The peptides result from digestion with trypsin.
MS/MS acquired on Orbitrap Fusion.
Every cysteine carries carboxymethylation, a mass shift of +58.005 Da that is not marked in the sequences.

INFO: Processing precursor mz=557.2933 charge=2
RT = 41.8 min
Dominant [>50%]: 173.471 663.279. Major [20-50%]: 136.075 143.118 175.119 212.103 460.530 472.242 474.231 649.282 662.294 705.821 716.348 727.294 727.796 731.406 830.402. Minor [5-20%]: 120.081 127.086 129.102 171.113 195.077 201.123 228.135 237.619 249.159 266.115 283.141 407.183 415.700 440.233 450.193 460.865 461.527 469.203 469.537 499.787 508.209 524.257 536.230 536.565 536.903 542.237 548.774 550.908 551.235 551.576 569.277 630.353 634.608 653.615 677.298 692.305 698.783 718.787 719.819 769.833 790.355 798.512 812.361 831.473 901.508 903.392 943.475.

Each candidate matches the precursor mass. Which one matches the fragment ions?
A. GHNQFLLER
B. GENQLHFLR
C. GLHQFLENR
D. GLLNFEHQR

D, namely GLLNFEHQR. Matched ions (b and y): 1 for A, 1 for B, 4 for C and 9 for D.

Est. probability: 0.99
Ions assigned:
m/z 120.081: imm F
m/z 143.118: a2
m/z 171.113: b2
m/z 175.119: y1
m/z 407.183: y6-NH3++
m/z 415.700: y6++
m/z 440.233: y3
m/z 472.242: y7++
m/z 548.774: precursor-NH3++
m/z 569.277: y4
m/z 716.348: y5
m/z 830.402: y6
m/z 943.475: y7